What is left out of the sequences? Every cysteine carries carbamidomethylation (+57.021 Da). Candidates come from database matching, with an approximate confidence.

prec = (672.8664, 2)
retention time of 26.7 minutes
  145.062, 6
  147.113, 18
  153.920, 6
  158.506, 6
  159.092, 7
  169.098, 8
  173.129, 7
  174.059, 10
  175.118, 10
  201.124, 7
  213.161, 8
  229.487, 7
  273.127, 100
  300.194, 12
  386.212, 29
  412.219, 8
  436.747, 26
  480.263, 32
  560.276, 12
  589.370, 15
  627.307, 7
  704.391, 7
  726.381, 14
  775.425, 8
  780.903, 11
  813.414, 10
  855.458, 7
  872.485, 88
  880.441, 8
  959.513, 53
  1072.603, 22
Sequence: (ac)-MVLSPADKTNVK [99%]
PTMs: acetylation on the N-terminus
Elemental formula: C58H101N15O19S
Monoisotopic mass: 1343.7119 Da
Share of listed intensity explained: 82%
Backbone bonds with an ion: 7 of 11
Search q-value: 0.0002
Neutral mass: 1343.718 Da
Stretches of unproven order: P5-A6, K8-V11
Identified fragments: y1 at 147.113, PA internal at 169.098, LS-CO internal at 173.129, b1 at 174.059, LS internal at 201.124, VL internal at 213.161, b2 at 273.127, VLS internal at 300.194, b3 at 386.212, PADK internal at 412.219, y8++ at 436.747, y9++ at 480.263, y5 at 589.370, PADKTN internal at 627.307, y6 at 704.391, y8-NH3 at 855.458, y8 at 872.485, y9 at 959.513, y10 at 1072.603

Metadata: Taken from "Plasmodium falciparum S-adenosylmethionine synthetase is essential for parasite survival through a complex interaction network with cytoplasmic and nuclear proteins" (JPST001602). Proteolytic enzyme: trypsin. Ions fragmented via HCD.